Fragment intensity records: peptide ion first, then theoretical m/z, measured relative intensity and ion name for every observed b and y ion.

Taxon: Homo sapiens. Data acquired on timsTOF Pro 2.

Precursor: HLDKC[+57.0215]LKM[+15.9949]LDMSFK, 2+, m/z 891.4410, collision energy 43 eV
1155.601/100 (b9),627.281/87 (y5),1042.517/64 (b8),1270.628/37 (b10),512.254/32 (y4),740.365/31 (y6),251.150/27 (b2),1644.816/26 (y13),767.387/21 (b6),1531.732/16 (y12)

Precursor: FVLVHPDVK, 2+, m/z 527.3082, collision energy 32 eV
807.472/100 (y7),458.261/77 (y4),596.355/55 (b5),694.388/45 (y6),247.144/35 (b2),906.541/35 (y8),360.228/29 (b3),459.297/29 (b4),595.320/22 (y5),808.435/18 (b7)

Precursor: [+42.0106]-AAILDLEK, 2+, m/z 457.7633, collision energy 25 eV
276.155/100 (y2),298.176/47 (b3),389.239/43 (y3),768.414/38 (b7),526.287/36 (b5),504.266/35 (y4),639.371/16 (b6),801.472/4 (y7)

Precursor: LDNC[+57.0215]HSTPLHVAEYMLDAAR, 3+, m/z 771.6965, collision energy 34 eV
588.267/100 (b10++),673.320/74 (b12++),463.195/66 (b8++),545.304/57 (y5),317.193/57 (y3),743.380/50 (y13++),793.903/45 (y14++),727.283/43 (b6),968.451/38 (y8),432.220/37 (y4)
828.331/35 (b7),676.345/32 (y6),1138.556/29 (y10),1038.467/27 (b9),1485.752/27 (y13),1039.488/26 (y9),839.408/24 (y7),998.948/21 (b17++),638.311/14 (y11++)

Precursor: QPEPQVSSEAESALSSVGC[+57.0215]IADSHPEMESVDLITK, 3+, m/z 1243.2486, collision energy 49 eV
679.341/100 (b6),1001.466/84 (y18++),1338.131/69 (y25++),580.273/65 (b5),800.880/50 (y14++),1273.609/46 (y24++),1094.517/31 (y20++),1138.033/25 (y21++),982.448/21 (b9),452.214/16 (b4)
836.398/13 (y15++)

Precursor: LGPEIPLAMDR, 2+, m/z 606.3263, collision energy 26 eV
702.360/100 (y6),607.345/59 (b6),510.292/56 (b5),922.507/37 (b9),605.308/35 (y5),1098.561/30 (y10),815.444/21 (y7),944.487/17 (y8)

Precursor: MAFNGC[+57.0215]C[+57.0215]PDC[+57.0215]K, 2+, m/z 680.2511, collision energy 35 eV
1010.349/100 (y8),1157.417/84 (y9),679.254/78 (y5),896.306/71 (y7),519.223/68 (y4),839.284/14 (y6)

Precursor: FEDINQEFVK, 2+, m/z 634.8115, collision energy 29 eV
246.181/100 (y2),747.331/88 (b6),764.394/74 (y6),1023.442/72 (b8),992.505/65 (y8),876.373/61 (b7),393.250/56 (y3),1122.510/53 (b9),522.292/53 (y4)